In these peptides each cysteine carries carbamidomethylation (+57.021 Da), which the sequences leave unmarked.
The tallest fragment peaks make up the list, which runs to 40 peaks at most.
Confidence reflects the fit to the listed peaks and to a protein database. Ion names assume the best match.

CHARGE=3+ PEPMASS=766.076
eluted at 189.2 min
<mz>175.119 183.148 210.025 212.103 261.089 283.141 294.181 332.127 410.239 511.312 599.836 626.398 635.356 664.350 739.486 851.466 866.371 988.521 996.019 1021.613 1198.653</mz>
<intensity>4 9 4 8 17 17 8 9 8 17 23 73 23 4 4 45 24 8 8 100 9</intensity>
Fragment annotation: 175.119 -> y1; 626.398 -> y5; 739.486 -> y6; 1021.613 -> y9; 511.312 -> y9²⁺; 866.371 -> b8; 212.103 -> internal PN; 283.141 -> internal PNA; 410.239 -> internal PLAQ
Match: YVCVTGGEPLAQPNALPLLQR
Chance of being right: 90%
Formula: C102H166N28O30S
Bond coverage: 5 of 20
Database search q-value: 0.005
Protein match: 7-carboxy-7-deazaguanine synthase (queE, Q88NI4)
Taxon: Pseudomonas putida
Observed mass: 2295.206 Da
Residues whose order the peaks leave open: Y1-E8, P9-Q12, P13-A15, P17-Q20

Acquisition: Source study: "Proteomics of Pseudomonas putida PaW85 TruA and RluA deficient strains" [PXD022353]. This one is from Pseudomonas putida KT2440. The sample: strain: PaW85 (KT2440 isogenic); material: whole cells; genotype: truA deletion; medium: M9 glucose + casamino acids; time: mid-log phase. Digested with trypsin. MS/MS acquired on LTQ Orbitrap XL.